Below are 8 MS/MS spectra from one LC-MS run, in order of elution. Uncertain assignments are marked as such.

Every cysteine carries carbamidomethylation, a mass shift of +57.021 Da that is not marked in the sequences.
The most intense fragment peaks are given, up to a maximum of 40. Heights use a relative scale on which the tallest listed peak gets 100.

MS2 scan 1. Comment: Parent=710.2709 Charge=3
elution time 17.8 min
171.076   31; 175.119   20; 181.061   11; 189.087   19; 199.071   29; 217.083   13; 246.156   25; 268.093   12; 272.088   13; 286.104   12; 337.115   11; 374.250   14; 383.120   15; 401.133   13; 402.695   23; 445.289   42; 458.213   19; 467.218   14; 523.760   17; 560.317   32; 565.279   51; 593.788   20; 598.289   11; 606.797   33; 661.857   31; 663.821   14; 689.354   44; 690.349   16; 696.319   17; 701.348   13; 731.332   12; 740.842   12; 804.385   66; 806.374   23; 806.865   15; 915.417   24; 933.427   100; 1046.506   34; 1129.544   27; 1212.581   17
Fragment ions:
m/z 175.119: y1 +R
m/z 246.156: y2 +A
m/z 374.250: y3 +K
m/z 445.289: y4 +A
m/z 560.317: y5 +D
m/z 689.354: y6 +E
m/z 804.385: y7 +D
m/z 402.695: y7^2+
m/z 933.427: y8 +E
m/z 467.218: y8^2+
m/z 1046.506: y9 +I
m/z 523.760: y9^2+
m/z 217.083: b2 +ES
m/z 915.417: y8-H2O
m/z 458.213: y8-H2O^2+
m/z 1129.544: y10-H3PO4
m/z 565.279: y10-H3PO4^2+
m/z 199.071: b2-H2O
m/z 286.104: b3-H2O
m/z 401.133: b4-H2O
m/z 189.087: a2
Proposed sequence: ESSDS[+79.9663]TNTT[+79.9663]IEDEDAKAR, speculative / ESSDST[+79.9663]NTT[+79.9663]IEDEDAKAR, speculative / ESS[+79.9663]DSTNTT[+79.9663]IEDEDAKAR, speculative / ESS[+79.9663]DS[+79.9663]TNTTIEDEDAKAR, speculative
The doubt is over which residue is modified.

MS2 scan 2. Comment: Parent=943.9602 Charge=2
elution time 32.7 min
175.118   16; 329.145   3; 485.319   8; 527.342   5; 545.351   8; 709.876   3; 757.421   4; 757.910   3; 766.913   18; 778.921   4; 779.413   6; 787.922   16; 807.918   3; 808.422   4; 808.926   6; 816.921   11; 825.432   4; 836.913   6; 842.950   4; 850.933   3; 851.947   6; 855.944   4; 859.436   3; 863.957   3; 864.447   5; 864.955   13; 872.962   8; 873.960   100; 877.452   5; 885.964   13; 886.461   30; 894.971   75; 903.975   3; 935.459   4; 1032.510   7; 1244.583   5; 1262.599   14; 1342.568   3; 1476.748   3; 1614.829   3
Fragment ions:
m/z 175.118: y1 +R
m/z 545.351: y4 +TLR
m/z 836.913: y13^2+
m/z 329.145: b3 +VDN
m/z 1342.568: b11
m/z 527.342: y4-H2O
m/z 787.922: y13-H3PO4^2+
m/z 1032.510: b9-H3PO4
m/z 1244.583: b11-H3PO4
m/z 1614.829: b14-H3PO4
m/z 807.918: b14-H3PO4^2+
m/z 894.971: parent-H3PO4^2+
m/z 808.422: b14-H3PO4^2+ isotope
m/z 808.926: b14-H3PO4^2+ 2nd isotope
Proposed sequence: VDNLTYRTS[+79.9663]PDTLRR, fair / VDNLT[+79.9663]YRTSPDTLRR, speculative / VDNLTYRT[+79.9663]SPDTLRR, speculative
The doubt is over which residue is modified.

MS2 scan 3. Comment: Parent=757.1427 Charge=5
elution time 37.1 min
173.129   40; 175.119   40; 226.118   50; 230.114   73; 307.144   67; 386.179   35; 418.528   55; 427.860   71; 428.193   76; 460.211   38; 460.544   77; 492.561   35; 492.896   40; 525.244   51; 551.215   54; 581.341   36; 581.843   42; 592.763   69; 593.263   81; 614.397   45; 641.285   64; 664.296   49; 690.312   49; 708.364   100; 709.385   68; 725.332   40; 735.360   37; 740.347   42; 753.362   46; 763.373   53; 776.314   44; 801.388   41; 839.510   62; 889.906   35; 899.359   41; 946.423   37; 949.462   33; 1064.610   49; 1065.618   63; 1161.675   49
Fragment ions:
m/z 307.144: y2 +CK
m/z 551.215: y4 +DE
m/z 664.296: y5 +I
m/z 763.373: y6 +V
m/z 949.462: y8 +SV
m/z 753.362: y13^2+
m/z 230.114: b2 +TQ
m/z 690.312: b6-H2O
m/z 592.763: b10-H2O^2+
m/z 593.263: b10-NH3^2+
Proposed sequence: TQSIYDDKNHRESNSNQCVYAAHNSVVIDECK, tentative

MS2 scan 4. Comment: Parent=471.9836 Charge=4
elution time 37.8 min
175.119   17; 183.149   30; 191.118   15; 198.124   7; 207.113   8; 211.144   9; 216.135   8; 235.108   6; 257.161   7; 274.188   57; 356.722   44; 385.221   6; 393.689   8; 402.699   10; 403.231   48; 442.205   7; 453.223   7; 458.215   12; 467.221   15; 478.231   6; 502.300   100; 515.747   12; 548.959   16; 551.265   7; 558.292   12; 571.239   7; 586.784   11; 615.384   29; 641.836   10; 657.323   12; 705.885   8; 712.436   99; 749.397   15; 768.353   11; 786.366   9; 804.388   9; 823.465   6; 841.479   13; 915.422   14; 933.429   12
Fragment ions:
m/z 175.119: y1 +R
m/z 274.188: y2 +V
m/z 403.231: y3 +E
m/z 502.300: y4 +V
m/z 615.384: y5 +I
m/z 712.436: y6 +P
m/z 356.722: y6^2+
m/z 841.479: y7 +E
m/z 257.161: y2-NH3
m/z 385.221: y3-H2O
m/z 823.465: y7-H2O
m/z 641.836: y11-H3PO4^2+
m/z 705.885: y12-H3PO4^2+
m/z 749.397: y13-H3PO4^2+
m/z 586.784: b11-H3PO4^2+
m/z 183.149: PI-CO internal
m/z 198.124: SK-H2O internal
m/z 207.113: FS-CO internal
m/z 211.144: PI internal
m/z 216.135: SK internal
m/z 235.108: FS internal
m/z 478.231: FSKD internal
Proposed sequence: AAFSKDES[+79.9663]KEPIVEVR, good
Matched intensity: 74%

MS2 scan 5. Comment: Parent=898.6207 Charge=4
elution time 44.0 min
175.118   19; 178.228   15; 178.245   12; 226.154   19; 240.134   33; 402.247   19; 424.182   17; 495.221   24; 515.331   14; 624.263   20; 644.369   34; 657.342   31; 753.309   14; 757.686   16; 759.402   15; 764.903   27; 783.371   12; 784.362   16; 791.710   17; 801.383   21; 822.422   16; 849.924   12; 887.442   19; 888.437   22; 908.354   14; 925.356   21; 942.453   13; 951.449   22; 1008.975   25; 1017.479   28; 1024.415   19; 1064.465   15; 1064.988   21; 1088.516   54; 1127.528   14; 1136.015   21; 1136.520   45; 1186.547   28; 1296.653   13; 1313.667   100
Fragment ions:
m/z 175.118: y1 +R
m/z 402.247: y3 +LN
m/z 515.331: y4 +I
m/z 644.369: y5 +E
m/z 759.402: y6 +D
m/z 888.437: y7 +E
m/z 1017.479: y8 +E
m/z 1088.516: y9 +A
m/z 1313.667: y11 +PK
m/z 657.342: y11^2+
m/z 764.903: y13^2+ +SK
m/z 822.422: y14^2+ +D
m/z 951.449: y16^2+ +EE
m/z 1008.975: y17^2+ +D
m/z 240.134: b2 +[-17.0265]-QK
m/z 1296.653: y11-NH3
m/z 942.453: y16-H2O^2+
m/z 1136.015: y20-H3PO4^2+
m/z 1186.547: y21-H3PO4^2+
m/z 424.182: b4-H3PO4
m/z 495.221: b5-H3PO4
m/z 624.263: b6-H3PO4
m/z 753.309: b7-H3PO4
m/z 925.356: b9-H3PO4
m/z 1024.415: b10-H3PO4
m/z 226.154: KP internal
m/z 1136.520: y20-H3PO4^2+ isotope
Proposed sequence: [-17.0265]-QKS[+79.9663]DAEEDGVTGS[+79.9663]QDEEDSKPKAEEDEILNR, fair / [-17.0265]-QKS[+79.9663]DAEEDGVT[+79.9663]GSQDEEDSKPKAEEDEILNR, speculative
The doubt is over which residue is modified.

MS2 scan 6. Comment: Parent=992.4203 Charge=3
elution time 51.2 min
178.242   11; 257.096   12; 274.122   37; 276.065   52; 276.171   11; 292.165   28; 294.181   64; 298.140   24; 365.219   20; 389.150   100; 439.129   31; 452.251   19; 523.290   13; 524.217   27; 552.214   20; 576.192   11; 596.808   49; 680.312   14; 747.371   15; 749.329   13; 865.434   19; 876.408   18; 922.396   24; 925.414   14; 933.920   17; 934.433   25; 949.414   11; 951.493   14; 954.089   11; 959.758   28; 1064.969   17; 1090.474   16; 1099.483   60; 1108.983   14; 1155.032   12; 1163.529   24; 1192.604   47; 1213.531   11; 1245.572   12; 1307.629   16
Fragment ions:
m/z 294.181: y2 +FK
m/z 365.219: y3 +A
m/z 452.251: y4 +S
m/z 523.290: y5 +A
m/z 865.434: y9
m/z 1192.604: y12 +GNR
m/z 596.808: y12^2+
m/z 1307.629: y13 +D
m/z 747.371: y15^2+ +SV
m/z 876.408: y17^2+ +EE
m/z 933.920: y18^2+ +D
m/z 1064.969: y20^2+ +FD
m/z 274.122: b2 +IC
m/z 389.150: b3 +D
m/z 552.214: b4 +Y
m/z 680.312: b5 +K
m/z 276.171: y2-H2O
m/z 925.414: y18-NH3^2+
m/z 1099.483: y21-H3PO4^2+
m/z 1163.529: y22-H3PO4^2+
m/z 749.329: b6-H3PO4
m/z 1213.531: b22-H3PO4^2+
m/z 524.217: a4
m/z 959.758: parent-H3PO4^3+
m/z 276.065: CD internal
m/z 292.165: YK internal
m/z 439.129: CDY internal
Proposed sequence: ICDYKS[+79.9663]FDDEESVDGNRPSSAASAFK, firm
Matched intensity: 80%

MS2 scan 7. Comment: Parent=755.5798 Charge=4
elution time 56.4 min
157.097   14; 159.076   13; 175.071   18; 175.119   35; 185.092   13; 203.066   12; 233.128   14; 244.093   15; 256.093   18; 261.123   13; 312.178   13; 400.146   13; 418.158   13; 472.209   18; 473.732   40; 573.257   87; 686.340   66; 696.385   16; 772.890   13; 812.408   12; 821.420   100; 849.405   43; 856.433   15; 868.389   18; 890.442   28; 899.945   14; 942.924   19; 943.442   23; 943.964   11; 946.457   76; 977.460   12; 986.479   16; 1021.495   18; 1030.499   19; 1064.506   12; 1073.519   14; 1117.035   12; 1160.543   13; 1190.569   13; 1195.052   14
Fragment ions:
m/z 175.119: y1 +R
m/z 312.178: y2 +H
m/z 472.209: y3 +C
m/z 573.257: y4 +T
m/z 686.340: y5 +I
m/z 849.405: y6 +Y
m/z 946.457: y7 +P
m/z 473.732: y7^2+
m/z 1190.569: y9 +PF
m/z 772.890: y12^2+ +PRT
m/z 821.420: y13^2+ +P
m/z 159.076: b2 +AS
m/z 418.158: b5 +DSG
m/z 812.408: y13-H2O^2+
m/z 986.479: y17-H3PO4^2+
m/z 1073.519: y19-H3PO4^2+
m/z 1117.035: y20-H3PO4^2+
m/z 1160.543: y21-H3PO4^2+
m/z 256.093: b3-H2O
m/z 400.146: b5-H2O
m/z 157.097: PS-CO internal
m/z 175.071: SS internal
m/z 185.092: PS internal
m/z 203.066: SD internal
m/z 233.128: PY-CO internal
m/z 261.123: PY internal
m/z 696.385: PPRTPF internal
Proposed sequence: ASDSGPSSSSSSSSS[+79.9663]PPRTPFPYITCHR, tentative / ASDSGPSSSSSSS[+79.9663]SSPPRTPFPYITCHR, speculative / ASDSGPSSSSSS[+79.9663]SSSPPRTPFPYITCHR, speculative / ASDSGPSSSSSSSS[+79.9663]SPPRTPFPYITCHR, speculative
The doubt is over which residue is modified.

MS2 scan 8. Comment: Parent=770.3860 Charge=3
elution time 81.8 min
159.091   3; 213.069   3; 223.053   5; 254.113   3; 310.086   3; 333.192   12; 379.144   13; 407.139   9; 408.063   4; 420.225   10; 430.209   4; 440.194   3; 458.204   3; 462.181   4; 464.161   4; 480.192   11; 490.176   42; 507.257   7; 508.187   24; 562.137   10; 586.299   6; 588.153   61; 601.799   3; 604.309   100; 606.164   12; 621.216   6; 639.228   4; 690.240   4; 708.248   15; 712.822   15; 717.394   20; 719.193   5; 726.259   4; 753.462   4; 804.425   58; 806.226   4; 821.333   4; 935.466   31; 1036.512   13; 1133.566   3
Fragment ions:
m/z 753.462: y7
m/z 601.799: b11-H3PO4^2+
Proposed sequence: RISIVES[+79.9663]CFGAAGQPLTIPGR, tentative / RIS[+79.9663]IVESCFGAAGQPLTIPGR, speculative
The doubt is over which residue is modified.

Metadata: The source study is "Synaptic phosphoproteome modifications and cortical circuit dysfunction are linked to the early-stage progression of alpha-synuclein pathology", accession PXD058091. The origin of the sample is Mus musculus. Sample conditions: strain: C57; material: sensorimotor cortex homogenate; treatment: alpha-synuclein preformed fibrils; time: 3 months post-injection; extract: phosphopeptide enrichment (PolyMAC). Digestion was done with trypsin. The measurements used Orbitrap Fusion Lumos as the mass spectrometer and HCD for fragmentation.